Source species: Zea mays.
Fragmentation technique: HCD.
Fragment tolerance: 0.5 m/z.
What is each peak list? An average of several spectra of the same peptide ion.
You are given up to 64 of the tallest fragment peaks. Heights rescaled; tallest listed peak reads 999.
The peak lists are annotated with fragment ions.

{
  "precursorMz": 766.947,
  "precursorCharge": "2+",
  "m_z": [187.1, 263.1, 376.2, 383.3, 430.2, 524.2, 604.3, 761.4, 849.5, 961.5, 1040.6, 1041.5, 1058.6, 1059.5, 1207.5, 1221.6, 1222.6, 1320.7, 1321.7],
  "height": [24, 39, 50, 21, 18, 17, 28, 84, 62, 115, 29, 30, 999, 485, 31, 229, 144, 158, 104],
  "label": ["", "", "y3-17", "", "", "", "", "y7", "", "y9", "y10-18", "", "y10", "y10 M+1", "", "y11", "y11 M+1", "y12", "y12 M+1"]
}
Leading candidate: LVVYPLSLVGVSMR, strong, 90%
Elemental formula: C71H121N17O18S; Monoisotopic mass: 1531.8796 Da; Bonds covered: 5 of 13